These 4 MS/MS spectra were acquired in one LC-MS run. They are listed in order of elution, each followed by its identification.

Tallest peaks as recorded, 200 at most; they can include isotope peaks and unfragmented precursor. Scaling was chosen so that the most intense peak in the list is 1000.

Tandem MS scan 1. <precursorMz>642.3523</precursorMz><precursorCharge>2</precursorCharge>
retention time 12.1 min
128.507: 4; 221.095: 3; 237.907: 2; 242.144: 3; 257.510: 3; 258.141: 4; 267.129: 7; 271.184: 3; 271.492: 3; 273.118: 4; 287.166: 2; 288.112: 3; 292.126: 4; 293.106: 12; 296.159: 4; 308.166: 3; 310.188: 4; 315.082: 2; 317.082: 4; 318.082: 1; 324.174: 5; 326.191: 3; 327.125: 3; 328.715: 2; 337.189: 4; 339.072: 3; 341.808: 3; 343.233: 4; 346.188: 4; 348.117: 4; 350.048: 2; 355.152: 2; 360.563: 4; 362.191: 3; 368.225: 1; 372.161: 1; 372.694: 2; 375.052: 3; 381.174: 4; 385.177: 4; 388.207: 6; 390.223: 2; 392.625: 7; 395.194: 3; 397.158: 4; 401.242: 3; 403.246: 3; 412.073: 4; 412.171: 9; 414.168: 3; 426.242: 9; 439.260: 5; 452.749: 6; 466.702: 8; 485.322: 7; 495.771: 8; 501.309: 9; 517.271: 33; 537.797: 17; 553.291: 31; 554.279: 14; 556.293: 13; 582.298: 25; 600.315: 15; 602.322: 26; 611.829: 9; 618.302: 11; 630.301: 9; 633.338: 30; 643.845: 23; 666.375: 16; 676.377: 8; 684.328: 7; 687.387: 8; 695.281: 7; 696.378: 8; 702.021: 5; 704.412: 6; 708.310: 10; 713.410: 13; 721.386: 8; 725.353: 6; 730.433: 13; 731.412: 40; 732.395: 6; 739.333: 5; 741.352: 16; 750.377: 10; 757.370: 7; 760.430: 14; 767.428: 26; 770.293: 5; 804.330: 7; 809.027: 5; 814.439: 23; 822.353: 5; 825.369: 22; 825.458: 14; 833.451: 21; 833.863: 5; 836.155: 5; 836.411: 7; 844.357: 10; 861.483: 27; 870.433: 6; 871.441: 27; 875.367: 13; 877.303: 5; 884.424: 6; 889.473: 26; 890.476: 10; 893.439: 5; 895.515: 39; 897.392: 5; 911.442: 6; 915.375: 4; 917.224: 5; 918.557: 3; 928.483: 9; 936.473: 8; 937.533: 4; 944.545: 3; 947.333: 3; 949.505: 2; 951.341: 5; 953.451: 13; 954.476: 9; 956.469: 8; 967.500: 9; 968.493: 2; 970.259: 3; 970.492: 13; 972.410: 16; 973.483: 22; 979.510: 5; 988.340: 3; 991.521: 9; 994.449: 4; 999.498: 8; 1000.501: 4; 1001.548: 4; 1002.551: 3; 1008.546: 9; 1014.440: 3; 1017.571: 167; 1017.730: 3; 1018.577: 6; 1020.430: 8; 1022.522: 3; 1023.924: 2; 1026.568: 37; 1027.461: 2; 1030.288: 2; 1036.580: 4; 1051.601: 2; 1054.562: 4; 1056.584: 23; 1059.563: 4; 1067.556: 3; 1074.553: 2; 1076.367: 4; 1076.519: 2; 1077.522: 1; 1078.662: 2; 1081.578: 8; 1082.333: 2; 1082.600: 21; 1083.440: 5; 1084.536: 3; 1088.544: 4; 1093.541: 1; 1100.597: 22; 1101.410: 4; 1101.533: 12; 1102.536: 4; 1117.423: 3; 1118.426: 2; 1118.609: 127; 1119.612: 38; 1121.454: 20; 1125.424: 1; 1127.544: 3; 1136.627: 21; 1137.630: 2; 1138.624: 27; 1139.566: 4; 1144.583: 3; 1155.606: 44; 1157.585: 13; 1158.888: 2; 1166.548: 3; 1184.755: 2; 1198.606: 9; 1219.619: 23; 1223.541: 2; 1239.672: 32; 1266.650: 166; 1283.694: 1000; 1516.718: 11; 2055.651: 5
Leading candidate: KEMKTITGKTF
Probability correct: 99%
PTMs: none
Intensity explained: 58%
Cleavages seen: 9 of 10
Taxon: Homo sapiens
Ions assigned: b2 (258.141); y2 (267.129); internal TGK (287.166); internal KTI (343.233); b3-NH3 (372.161); y8-H2O++ (439.260); b4 (517.271); y5 (553.291); b5-H2O (600.315); prec-H2O++ (633.338); y6 (666.375); b6-H2O (713.410); b6 (731.412); y7-NH3 (750.377); y7 (767.428); b7-H2O (814.439); a8 (861.483); b8-H2O (871.441); b8 (889.473); b8 M+1 (890.476); y8 (895.515); y9-H2O (1008.546); b9 (1017.571); b9 M+1 (1018.577); y9 (1026.568); b10-H2O (1100.597); b10 (1118.609); b10 M+1 (1119.612); y10 (1155.606); prec (1283.694)

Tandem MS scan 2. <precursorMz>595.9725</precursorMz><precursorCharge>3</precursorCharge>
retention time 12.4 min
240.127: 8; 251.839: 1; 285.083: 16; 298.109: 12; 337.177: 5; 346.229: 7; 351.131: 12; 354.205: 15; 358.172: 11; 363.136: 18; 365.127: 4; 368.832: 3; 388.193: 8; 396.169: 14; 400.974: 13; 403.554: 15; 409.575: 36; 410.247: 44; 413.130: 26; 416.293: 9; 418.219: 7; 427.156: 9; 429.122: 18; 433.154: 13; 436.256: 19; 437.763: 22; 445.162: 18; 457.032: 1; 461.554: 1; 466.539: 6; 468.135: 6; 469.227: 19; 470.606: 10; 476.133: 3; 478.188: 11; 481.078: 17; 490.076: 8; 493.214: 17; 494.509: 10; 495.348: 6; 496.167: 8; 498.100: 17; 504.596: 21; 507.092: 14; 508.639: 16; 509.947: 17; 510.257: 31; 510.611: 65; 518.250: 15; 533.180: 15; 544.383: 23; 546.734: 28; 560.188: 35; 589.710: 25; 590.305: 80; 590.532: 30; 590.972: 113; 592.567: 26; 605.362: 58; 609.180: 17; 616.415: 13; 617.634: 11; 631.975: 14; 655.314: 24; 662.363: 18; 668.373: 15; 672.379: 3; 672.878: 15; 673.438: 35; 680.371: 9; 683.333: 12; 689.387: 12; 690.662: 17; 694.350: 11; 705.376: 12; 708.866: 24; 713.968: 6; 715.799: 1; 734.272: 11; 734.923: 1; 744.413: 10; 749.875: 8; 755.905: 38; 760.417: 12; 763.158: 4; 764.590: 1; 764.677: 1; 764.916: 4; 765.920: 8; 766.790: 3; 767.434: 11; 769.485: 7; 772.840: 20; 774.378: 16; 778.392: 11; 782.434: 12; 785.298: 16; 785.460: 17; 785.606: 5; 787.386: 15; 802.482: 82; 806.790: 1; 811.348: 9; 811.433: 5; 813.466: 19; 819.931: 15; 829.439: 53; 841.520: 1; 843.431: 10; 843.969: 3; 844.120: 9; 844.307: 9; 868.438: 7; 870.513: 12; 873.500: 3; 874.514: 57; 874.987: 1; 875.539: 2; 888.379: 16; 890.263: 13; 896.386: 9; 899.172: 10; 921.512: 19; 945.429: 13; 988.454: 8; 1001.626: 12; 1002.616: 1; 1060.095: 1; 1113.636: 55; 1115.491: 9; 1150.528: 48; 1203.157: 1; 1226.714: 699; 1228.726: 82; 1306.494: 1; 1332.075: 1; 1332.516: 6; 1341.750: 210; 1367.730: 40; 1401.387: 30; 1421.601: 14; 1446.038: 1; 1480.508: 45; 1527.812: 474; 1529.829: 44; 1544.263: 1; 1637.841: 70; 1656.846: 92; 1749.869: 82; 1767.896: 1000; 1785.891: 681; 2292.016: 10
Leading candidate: EEWDPQKAEEKRKL
Probability correct: 99%
PTMs: none
Intensity explained: 48%
Cleavages seen: 10 of 13
Taxon: Homo sapiens
Ions assigned: internal PQK (354.205); y3 (416.293); b3-H2O (427.156); b3 (445.162); y12+++ (509.947); y4 (544.383); b4 (560.188); prec-NH3+++ (590.305); y10-NH3++ (605.362); y11-H2O++ (662.363); y5 (673.438); internal PQKAEE (683.333); y12-NH3++ (755.905); b6 (785.298); y6-NH3 (785.460); y6 (802.482); y13-H2O++ (819.931); y7 (873.500); b7-NH3 (896.386); y8 (1001.626); y8 M+1 (1002.616); y10 (1226.714); y11 (1341.750); y12 (1527.812); b13-NH3 (1637.841); y13 (1656.846); prec (1785.891)

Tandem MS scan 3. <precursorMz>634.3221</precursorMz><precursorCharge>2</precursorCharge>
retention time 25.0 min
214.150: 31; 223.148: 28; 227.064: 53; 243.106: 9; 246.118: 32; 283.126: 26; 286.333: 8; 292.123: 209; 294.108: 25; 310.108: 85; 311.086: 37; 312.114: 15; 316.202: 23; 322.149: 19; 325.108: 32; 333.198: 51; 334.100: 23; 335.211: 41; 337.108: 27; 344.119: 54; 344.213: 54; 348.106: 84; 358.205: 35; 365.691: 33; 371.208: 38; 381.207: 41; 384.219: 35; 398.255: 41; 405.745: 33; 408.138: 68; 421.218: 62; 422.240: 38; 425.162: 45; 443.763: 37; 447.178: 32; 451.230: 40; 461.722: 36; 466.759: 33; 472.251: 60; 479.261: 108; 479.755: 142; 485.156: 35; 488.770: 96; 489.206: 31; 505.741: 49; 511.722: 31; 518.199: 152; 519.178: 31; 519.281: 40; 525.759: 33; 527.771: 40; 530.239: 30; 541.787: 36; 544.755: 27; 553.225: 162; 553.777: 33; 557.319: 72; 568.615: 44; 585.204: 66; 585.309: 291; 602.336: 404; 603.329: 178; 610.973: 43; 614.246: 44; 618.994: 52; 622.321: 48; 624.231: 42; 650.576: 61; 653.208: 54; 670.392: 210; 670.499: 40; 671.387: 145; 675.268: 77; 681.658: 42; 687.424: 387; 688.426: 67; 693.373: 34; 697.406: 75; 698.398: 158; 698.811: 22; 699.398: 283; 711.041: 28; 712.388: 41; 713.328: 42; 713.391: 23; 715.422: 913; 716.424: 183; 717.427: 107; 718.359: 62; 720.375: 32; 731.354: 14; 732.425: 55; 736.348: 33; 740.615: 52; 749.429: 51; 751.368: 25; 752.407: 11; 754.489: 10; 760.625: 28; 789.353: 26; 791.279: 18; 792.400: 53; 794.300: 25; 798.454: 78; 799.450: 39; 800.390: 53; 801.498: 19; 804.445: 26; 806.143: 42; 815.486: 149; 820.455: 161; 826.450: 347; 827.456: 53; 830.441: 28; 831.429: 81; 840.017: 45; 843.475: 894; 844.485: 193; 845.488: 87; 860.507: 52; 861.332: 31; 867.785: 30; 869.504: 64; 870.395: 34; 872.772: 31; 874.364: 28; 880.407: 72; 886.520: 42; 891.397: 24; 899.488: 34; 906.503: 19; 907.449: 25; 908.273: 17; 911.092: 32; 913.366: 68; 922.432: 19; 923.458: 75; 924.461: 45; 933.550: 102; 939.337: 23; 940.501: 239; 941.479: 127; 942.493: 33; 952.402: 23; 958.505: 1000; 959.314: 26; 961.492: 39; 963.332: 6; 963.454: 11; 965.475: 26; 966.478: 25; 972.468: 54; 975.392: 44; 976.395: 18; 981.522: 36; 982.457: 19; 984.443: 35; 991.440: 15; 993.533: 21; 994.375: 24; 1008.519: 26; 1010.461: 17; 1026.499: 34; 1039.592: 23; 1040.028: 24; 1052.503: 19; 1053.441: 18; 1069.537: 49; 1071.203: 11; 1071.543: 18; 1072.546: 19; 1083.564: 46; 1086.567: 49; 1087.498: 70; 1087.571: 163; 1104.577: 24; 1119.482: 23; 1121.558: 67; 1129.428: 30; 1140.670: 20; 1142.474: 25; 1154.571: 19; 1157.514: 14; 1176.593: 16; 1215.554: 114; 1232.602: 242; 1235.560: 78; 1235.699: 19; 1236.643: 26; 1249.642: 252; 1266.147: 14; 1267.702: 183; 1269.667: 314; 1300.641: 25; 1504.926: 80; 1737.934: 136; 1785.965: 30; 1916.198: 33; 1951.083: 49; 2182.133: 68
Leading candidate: QIRGFIQDQY
Probability correct: 99%
PTMs: none
Intensity explained: 46%
Cleavages seen: 7 of 9
Taxon: Homo sapiens
Ions assigned: a2 (214.150); y2-H2O (292.123); b6++ (358.205); b3 (398.255); y3-NH3 (408.138); b7++ (422.240); y3 (425.162); b8++ (479.755); y4 (553.225); b5-NH3 (585.309); b5 (602.336); b5 M+1 (603.329); a6 (687.424); a6 M+1 (688.426); b6-H2O (697.406); b6-NH3 (698.398); b6 (715.422); b6 M+1 (716.424); b6 M+2 (717.427); a7 (815.486); b7-NH3 (826.450); b7-NH3 M+1 (827.456); b7 (843.475); b7 M+1 (844.485); b7 M+2 (845.488); y7 (870.395); b8-H2O (940.501); b8-NH3 (941.479); b8-NH3 M+1 (942.493); b8 (958.505); y8 (1026.499); b9-NH3 (1069.537); b9 (1086.567); y9-H2O (1121.558)

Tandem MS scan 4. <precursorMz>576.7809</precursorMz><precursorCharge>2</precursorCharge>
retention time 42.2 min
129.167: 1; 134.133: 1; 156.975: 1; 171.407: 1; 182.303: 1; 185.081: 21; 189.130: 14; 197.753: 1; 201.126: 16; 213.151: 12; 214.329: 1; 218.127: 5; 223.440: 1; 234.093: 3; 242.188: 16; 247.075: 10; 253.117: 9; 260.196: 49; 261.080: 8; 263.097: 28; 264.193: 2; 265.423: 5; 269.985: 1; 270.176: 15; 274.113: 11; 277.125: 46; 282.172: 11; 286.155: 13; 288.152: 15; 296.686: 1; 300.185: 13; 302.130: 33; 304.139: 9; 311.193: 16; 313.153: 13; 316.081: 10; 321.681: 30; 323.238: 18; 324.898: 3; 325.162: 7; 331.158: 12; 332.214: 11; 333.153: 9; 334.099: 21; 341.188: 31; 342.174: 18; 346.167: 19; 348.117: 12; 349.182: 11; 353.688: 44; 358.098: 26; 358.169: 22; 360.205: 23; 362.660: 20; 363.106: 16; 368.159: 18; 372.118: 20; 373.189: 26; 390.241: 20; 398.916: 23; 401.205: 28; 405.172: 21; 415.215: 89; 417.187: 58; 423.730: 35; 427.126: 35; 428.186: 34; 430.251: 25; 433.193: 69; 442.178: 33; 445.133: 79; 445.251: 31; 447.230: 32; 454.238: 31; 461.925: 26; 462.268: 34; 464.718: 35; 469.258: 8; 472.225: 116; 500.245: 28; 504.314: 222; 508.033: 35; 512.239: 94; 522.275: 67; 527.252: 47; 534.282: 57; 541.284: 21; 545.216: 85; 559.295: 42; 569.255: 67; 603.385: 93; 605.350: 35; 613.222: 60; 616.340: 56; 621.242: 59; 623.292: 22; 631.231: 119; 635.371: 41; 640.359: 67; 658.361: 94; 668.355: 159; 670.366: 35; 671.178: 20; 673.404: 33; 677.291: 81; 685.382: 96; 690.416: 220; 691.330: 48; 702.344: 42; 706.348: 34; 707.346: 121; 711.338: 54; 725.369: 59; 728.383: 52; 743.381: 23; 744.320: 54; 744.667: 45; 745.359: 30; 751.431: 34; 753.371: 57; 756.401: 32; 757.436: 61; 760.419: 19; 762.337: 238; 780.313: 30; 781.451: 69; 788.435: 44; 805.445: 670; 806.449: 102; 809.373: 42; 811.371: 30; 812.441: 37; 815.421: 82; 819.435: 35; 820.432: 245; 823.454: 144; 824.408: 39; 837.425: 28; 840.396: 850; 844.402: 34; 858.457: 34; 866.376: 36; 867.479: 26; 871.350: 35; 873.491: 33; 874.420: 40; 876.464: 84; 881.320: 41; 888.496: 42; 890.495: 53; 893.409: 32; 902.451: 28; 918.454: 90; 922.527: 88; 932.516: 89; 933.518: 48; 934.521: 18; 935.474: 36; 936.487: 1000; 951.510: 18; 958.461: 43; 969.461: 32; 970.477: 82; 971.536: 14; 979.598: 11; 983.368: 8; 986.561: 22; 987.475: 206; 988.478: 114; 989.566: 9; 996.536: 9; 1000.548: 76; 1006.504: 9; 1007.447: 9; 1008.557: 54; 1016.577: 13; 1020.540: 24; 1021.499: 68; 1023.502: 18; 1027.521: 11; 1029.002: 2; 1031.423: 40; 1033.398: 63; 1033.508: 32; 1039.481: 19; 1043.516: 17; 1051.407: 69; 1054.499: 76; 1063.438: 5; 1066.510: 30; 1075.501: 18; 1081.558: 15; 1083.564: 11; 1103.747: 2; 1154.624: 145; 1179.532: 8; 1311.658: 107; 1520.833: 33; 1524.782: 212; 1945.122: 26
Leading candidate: SEMDSVLMKI
Probability correct: 99%
PTMs: none
Intensity explained: 30%
Cleavages seen: 8 of 9
Taxon: Homo sapiens
Ions assigned: y2-H2O (242.188); y2 (260.196); internal DSV (302.130); b3 (348.117); internal DSVL (415.215); b4-H2O (445.133); y4 (504.314); y5 (603.385); b6-H2O (631.231); y6-NH3 (673.404); y6 (690.416); b7-H2O (744.320); b7 (762.337); y7-NH3 (788.435); y7 (805.445); y7 M+1 (806.449); y8-H2O (918.454); y8 (936.487); b9 (1021.499)

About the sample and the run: The biological source of the sample is Homo sapiens. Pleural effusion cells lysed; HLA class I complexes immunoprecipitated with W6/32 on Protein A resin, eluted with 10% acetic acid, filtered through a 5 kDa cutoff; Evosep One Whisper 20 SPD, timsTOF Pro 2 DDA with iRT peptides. Sample details: material: pleural effusion cells; clinical group: epithelioid malignant pleural mesothelioma; extract: HLA class I peptides (W6/32 immunoprecipitation). No protease digestion was performed before the peptides were measured. For these measurements the instrument was Bruker Daltonics timsTOF series.